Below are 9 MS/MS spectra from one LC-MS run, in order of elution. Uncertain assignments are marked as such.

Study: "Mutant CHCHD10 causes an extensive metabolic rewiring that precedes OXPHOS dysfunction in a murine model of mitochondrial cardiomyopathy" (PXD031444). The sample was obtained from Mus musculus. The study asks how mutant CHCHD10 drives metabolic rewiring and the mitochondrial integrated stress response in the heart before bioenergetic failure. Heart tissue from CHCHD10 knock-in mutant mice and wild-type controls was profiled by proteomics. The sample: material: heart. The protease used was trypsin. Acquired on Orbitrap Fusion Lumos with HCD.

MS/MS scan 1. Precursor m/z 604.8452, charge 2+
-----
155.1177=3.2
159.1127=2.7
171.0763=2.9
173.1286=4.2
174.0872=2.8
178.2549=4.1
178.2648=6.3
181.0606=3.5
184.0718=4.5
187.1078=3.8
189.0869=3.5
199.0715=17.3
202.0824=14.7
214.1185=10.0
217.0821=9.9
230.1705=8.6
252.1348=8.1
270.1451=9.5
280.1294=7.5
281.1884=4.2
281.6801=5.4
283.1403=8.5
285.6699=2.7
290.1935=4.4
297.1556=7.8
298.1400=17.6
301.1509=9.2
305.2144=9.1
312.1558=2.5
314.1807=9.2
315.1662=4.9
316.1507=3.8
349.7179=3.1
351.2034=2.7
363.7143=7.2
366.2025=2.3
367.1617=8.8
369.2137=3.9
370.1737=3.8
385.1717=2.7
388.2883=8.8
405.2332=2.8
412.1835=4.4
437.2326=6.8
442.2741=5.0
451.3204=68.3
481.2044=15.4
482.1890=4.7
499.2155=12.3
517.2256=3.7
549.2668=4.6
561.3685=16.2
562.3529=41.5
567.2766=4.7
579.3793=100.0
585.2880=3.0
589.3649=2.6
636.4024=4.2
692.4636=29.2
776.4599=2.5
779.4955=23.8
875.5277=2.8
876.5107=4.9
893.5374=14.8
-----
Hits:
* ESVNSIQK[TMTpro] | 99%
Mods: a TMTpro tag on K8
Error: +2.1 ppm
Share of listed intensity explained: 71%
Cleavages seen: 6 of 7
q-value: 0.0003
Peak identities:
int SV-CO	159.1127
int NS-CO	174.0872
int NS-H2O	184.0718
int SV	187.1078
a2	189.0869
b2-H2O	199.0715
int NS	202.0824
int VN	214.1185
b2	217.0821
int SVN-H2O	283.1403
int NSI-H2O	297.1556
b3-H2O	298.1400
int SVN	301.1509
intact tag	305.2144
int NSI	315.1662
b3	316.1507
b4-H2O	412.1835
y1	451.3204
b5-H2O	499.2155
b5	517.2256
y2-H2O	561.3685
y2-NH3	562.3529
y2	579.3793
y3	692.4636
y4	779.4955
y5-H2O	875.5277
y5-NH3	876.5107
y5	893.5374

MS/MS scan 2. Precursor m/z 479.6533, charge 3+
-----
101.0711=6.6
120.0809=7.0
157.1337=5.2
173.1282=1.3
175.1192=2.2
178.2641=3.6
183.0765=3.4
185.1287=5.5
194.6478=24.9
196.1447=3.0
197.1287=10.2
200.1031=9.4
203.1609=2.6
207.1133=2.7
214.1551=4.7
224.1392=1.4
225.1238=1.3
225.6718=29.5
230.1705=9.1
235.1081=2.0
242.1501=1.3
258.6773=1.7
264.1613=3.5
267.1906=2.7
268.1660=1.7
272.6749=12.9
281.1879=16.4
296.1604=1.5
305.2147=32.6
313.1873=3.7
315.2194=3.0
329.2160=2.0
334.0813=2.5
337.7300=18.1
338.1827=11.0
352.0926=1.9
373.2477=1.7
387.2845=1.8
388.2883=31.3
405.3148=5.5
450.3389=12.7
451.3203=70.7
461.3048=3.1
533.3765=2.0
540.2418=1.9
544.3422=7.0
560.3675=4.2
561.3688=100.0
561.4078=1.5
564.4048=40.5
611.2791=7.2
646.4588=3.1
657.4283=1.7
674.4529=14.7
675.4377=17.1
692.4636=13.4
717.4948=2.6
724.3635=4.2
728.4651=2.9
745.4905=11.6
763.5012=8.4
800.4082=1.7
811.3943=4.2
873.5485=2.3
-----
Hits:
* K[TMTpro]QLAQIK[TMTpro] | 40%
* [TMTpro]-KQLAQIK[TMTpro] | 30%
* something unlisted | 30%
Peak identities, assuming the first:
Q immonium	101.0711
int LA-CO	157.1337
int LA	185.1287
int AQ	200.1031
int QL-CO	214.1551
int QL	242.1501
b2-NH3++	272.6749
b2++	281.1879
intact tag	305.2147
int QLA	313.1873
b3-NH3++	329.2160
b3++	337.7300
b4++	373.2477
a1	405.3148
y1	451.3203
a2	533.3765
b2-NH3	544.3422
b2	561.3688
y2	564.4048
a3	646.4588
b3-NH3	657.4283
b3	674.4529
y3-NH3	675.4377
y3	692.4636
a4	717.4948
b4-NH3	728.4651
b4	745.4905
y4	763.5012
b5	873.5485

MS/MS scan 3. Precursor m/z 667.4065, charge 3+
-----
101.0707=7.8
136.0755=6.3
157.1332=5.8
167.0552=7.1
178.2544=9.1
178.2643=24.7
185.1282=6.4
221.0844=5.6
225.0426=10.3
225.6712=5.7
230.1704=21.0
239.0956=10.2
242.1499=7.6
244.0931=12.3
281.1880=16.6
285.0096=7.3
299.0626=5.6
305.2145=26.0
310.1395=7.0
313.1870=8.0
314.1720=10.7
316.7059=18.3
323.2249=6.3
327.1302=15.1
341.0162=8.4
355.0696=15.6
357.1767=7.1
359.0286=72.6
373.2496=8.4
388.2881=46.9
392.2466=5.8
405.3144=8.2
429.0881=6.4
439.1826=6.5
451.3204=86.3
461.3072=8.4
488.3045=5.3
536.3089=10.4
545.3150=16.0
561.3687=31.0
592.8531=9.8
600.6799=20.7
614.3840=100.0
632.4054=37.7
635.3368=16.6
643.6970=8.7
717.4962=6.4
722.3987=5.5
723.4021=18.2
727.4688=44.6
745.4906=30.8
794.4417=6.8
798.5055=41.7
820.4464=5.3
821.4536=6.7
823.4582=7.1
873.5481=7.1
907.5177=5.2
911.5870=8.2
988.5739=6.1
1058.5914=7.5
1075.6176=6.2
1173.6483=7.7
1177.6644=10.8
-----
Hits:
* K[TMTpro]QALQDTLALYK[TMTpro] | 95%
Mods: a TMTpro tag on K1 and a TMTpro tag on K12
Error: +0.7 ppm
Share of listed intensity explained: 56%
Cleavages seen: 10 of 11
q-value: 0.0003
Peak identities:
Q immonium	101.0707
Y immonium	136.0755
int AL-CO	157.1332
int AL	185.1282
int LQ	242.1499
int QD	244.0931
b2++	281.1880
intact tag	305.2145
int QAL	313.1870
b3++	316.7059
int LQD	357.1767
b4++	373.2496
a1	405.3144
y1	451.3204
b7-H2O++	536.3089
b7++	545.3150
b2	561.3687
b8-H2O++	592.8531
y2	614.3840
b3	632.4054
a4	717.4962
y3	727.4688
b4	745.4906
y4	798.5055
b5	873.5481
y5	911.5870
b6	988.5739

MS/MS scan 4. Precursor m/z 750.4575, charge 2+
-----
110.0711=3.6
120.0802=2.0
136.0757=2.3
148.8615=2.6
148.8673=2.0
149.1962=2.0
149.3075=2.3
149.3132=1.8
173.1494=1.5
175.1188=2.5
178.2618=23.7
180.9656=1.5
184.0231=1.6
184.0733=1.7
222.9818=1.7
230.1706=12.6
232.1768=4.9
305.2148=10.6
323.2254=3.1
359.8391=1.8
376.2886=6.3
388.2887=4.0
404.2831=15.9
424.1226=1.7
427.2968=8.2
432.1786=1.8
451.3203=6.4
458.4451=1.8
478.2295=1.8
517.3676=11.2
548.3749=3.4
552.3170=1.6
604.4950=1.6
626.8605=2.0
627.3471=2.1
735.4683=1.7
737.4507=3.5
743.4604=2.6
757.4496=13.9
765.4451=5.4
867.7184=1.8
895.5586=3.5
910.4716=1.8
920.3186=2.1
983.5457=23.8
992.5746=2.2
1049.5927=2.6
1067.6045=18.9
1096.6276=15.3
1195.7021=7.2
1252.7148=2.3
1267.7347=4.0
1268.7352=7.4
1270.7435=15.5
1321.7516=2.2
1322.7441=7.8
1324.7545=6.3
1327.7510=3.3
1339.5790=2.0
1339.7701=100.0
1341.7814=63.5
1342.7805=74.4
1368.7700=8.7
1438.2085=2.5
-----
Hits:
* [TMTpro]-VIPELNGK[TMTpro] and a sodium ion in place of a proton (+21.982 Da), position not fixed by the fragments | 90%
Peak identities:
intact tag	305.2148
a1	376.2886
b1	404.2831
y1	451.3203
b2	517.3676
y4	735.4683
a4	737.4507
b4	765.4451
y6	983.5457
b6	992.5746
b7	1049.5927
y7	1096.6276

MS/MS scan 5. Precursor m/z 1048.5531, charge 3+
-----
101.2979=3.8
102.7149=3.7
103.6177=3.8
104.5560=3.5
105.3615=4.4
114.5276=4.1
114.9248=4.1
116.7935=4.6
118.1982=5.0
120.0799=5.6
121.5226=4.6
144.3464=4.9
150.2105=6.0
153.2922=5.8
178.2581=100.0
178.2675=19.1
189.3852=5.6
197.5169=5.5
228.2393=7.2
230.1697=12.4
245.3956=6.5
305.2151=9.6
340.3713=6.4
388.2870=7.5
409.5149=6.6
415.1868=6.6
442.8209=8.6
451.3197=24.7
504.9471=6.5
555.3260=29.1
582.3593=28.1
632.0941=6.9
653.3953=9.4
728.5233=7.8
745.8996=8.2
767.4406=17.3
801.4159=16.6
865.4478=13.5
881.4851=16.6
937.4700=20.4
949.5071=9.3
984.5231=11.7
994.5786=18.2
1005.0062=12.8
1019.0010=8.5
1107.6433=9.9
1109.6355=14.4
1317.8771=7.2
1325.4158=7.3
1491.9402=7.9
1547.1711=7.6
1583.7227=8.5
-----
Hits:
* [TMTpro]-QK[TMTpro]EN[Deamidated]GC[Carbamidomethyl]FQQSGYLLNNAMK[TMTpro] | 95%
Mods: a TMTpro tag on the N-terminus, a TMTpro tag on K2, deamidation on N4, carbamidomethylation on C6 and a TMTpro tag on K19
Error: +0.4 ppm
Share of listed intensity explained: 38%
Cleavages seen: 10 of 18
Peak identities:
F immonium	120.0799
intact tag	305.2151
y1	451.3197
b4++	555.3260
y2	582.3593
y3	653.3953
y4	767.4406
b8++	801.4159
b9++	865.4478
y5	881.4851
b11++	937.4700
b12++	1019.0010
y7	1107.6433
b4	1109.6355

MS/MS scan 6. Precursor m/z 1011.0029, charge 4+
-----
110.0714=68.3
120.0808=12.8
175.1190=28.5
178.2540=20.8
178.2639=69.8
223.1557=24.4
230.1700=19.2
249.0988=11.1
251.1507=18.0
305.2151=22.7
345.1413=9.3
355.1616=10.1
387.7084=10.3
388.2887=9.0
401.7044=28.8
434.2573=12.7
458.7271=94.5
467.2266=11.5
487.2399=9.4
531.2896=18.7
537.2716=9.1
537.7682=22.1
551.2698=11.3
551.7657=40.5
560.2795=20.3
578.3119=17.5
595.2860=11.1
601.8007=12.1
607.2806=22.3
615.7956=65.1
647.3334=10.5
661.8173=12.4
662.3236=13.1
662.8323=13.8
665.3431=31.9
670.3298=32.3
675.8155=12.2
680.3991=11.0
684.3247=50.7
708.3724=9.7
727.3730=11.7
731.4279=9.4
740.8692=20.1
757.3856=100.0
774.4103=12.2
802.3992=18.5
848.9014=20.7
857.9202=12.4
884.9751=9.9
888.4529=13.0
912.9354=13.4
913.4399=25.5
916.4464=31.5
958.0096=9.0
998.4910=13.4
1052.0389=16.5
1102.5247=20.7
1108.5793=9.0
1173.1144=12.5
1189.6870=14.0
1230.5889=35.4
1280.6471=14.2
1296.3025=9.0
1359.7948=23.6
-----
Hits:
* [TMTpro]-EGSSHNWQHITDQIGMFC[Carbamidomethyl]FTGLK[TMTpro]PEQVER as its M+1 isotope | 65%
* [TMTpro]-EGSSHNWQHITDQ[Deamidated]IGMFC[Carbamidomethyl]FTGLK[TMTpro]PEQVER | 25%
Peak identities, assuming the first:
H immonium	110.0714
F immonium	120.0808
y1	175.1190
int HI-CO	223.1557
int HI	251.1507
intact tag	305.2151
int TDQ	345.1413
int PEQ	355.1616
b5++	401.7044
b1	434.2573
b6++	458.7271
int HITD	467.2266
y4	531.2896
b7++	551.7657
b3	578.3119
b8-NH3++	607.2806
b8++	615.7956
b4-H2O	647.3334
b4	665.3431
b9-NH3++	675.8155
y9++	680.3991
b9++	684.3247
b10++	740.8692
y6	757.3856
a5	774.4103
b5	802.3992
b12++	848.9014
a6	888.4529
b13++	912.9354
b13++ 13C	913.4399
b6	916.4464
y13++	958.0096
y15++	1052.0389
b7	1102.5247
y16++	1108.5793
y7	1189.6870
b8	1230.5889
y19++	1280.6471
y9	1359.7948

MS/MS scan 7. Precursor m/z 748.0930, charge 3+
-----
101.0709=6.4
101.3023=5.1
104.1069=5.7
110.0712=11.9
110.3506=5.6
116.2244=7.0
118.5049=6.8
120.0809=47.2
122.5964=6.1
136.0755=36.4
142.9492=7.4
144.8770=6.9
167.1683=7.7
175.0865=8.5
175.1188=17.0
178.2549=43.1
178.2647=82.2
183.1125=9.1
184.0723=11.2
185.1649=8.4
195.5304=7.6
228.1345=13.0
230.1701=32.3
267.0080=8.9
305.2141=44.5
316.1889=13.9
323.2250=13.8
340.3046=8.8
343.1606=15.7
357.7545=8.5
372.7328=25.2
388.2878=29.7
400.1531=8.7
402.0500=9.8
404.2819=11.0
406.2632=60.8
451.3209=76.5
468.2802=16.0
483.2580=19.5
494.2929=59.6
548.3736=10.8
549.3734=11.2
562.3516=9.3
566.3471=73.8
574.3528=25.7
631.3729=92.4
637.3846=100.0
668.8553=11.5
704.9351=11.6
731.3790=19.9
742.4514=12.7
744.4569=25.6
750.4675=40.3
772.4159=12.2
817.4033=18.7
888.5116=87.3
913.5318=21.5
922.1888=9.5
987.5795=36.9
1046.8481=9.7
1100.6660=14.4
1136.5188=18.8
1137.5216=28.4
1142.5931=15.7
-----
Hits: no confident match

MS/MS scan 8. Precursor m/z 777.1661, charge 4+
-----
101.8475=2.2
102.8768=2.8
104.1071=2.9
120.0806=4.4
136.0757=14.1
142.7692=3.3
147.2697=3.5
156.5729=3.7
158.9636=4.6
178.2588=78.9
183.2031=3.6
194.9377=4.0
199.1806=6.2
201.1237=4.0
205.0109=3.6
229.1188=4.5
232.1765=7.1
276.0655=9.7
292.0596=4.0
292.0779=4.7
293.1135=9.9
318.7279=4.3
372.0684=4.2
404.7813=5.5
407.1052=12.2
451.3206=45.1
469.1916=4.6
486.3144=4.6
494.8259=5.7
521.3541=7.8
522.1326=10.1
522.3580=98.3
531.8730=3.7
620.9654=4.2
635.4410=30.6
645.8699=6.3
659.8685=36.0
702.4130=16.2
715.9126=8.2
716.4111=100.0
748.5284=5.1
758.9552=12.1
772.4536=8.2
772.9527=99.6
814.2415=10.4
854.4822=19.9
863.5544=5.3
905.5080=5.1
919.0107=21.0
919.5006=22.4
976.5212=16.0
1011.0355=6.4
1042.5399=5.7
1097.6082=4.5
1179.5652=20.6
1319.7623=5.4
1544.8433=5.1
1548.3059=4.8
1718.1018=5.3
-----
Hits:
* [TMTpro]-AK[TMTpro]YW[Dioxidation]ELIYEDC[Carbamidomethyl]MDLIAK[TMTpro] | 85%
* something unlisted | 15%
Mods: a TMTpro tag on the N-terminus, a TMTpro tag on K2, dioxidation on W4, carbamidomethylation on C11 and a TMTpro tag on K17
Error: -1.0 ppm
Share of listed intensity explained: 66%
Cleavages seen: 13 of 16
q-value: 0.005
Peak identities:
Y immonium	136.0757
int DL-CO	201.1237
int DL	229.1188
int DC[Carbamidomethyl]	276.0655
int C[Carbamidomethyl]M	292.0779
int YE	293.1135
b2++	404.7813
int DC[Carbamidomethyl]M	407.1052
y1	451.3206
b3++	486.3144
int DC[Carbamidomethyl]MD	522.1326
y2	522.3580
y3	635.4410
b5++	659.8685
b6++	716.4111
y4	748.5284
b7++	772.9527
b8++	854.4822
y5	863.5544
b9++	919.0107
b10++	976.5212
b13++	1179.5652

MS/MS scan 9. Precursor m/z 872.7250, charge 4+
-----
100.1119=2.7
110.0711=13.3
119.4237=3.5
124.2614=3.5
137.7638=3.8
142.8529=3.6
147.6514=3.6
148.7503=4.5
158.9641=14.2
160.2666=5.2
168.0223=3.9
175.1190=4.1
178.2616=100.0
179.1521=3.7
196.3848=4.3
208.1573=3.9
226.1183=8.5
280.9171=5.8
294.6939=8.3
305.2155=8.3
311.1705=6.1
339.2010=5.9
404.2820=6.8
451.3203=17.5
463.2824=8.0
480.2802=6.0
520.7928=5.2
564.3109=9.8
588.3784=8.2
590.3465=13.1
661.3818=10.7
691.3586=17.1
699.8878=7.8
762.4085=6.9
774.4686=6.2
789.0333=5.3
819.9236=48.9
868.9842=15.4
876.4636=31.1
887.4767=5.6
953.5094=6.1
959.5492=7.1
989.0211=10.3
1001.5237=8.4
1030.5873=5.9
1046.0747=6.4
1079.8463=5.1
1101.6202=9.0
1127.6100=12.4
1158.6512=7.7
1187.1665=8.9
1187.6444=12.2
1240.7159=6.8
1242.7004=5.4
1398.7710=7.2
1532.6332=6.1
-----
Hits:
* [TMTpro]-VADALANAAGHLDDLPGALSALSDLH[Oxidation]AHK[TMTpro] | 70%
* something unlisted | 30%
Peak identities:
H immonium	110.0711
int PGA	226.1183
y2++	294.6939
intact tag	305.2155
int LPGA	339.2010
b1	404.2820
y1	451.3203
y5++	463.2824
y6++	520.7928
y7++	564.3109
y2	588.3784
b3	590.3465
b4	661.3818
y10++	699.8878
b13++	762.4085
b5	774.4686
b14++	819.9236
y14++	868.9842
b15++	876.4636
b17++	953.5094
b7	959.5492
b18++	989.0211
b8	1030.5873
b9	1101.6202
y7	1127.6100
b10	1158.6512
y10	1398.7710